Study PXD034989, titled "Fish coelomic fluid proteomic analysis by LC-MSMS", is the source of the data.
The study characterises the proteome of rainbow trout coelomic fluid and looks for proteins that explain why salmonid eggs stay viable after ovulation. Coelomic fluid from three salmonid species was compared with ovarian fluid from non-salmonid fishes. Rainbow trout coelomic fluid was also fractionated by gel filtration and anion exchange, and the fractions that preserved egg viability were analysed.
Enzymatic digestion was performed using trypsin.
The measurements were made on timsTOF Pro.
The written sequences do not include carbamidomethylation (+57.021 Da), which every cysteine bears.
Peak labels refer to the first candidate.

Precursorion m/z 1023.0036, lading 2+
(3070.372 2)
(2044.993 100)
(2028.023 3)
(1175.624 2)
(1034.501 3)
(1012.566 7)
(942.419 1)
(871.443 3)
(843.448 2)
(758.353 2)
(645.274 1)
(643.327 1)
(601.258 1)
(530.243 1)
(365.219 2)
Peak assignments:
y3	365.219
b5	601.258
parent	2044.993
Potential peptides:
#1 VAEWDKDFGGLDIYAAFK - 0.60
Probable co-eluting peptide: ISDIDVDLYPVENDVIVK (2+), giving b6 643.327, b7 758.353, b8 871.443, y9 1012.566, b9 1034.501, y10 1175.624